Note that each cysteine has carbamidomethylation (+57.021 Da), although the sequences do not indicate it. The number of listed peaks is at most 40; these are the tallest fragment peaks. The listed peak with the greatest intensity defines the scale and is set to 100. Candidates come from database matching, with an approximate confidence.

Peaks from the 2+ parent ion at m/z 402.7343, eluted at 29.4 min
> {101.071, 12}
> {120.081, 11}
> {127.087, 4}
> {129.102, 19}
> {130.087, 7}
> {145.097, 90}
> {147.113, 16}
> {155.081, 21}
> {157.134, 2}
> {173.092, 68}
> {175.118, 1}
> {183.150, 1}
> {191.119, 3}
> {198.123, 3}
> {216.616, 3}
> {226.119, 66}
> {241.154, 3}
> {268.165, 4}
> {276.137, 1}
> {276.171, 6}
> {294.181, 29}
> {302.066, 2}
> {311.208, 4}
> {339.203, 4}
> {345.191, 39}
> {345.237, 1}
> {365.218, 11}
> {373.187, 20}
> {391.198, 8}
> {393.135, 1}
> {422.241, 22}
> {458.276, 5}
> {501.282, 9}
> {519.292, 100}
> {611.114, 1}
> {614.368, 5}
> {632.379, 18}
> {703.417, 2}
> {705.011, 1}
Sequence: TALPGAFK, 0.99
Chemical formula: C38H61N9O10; Precursor mass error: -0.1 ppm; Intensity explained: 82%; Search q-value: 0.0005; Source protein: Myosin-9 (Myh9, Q8VDD5); Residues: 630-637; Species: Mus musculus; Precursor neutral mass: 803.454 Da; Stretches of unproven order: none
Interpreted peaks: immonium F at 120.08, y1-18 at 129.10, y1-17 at 130.09, a2 at 145.10, y1 at 147.11, b2-18 at 155.08, b2 at 173.09, internal PGA at 226.12, b3-18 at 268.17, y2-18 at 276.17, y2 at 294.18, internal ALPG at 339.20, y3 at 365.22, internal PGAF at 373.19, y4 at 422.24, y5 at 519.29, y6 at 632.38, y7 at 703.42

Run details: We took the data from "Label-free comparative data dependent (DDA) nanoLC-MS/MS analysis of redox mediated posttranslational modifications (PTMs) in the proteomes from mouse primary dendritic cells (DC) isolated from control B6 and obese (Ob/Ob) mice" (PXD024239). Organism of origin: Mus musculus. Digest: trypsin. Instrument of acquisition: Q Exactive HF.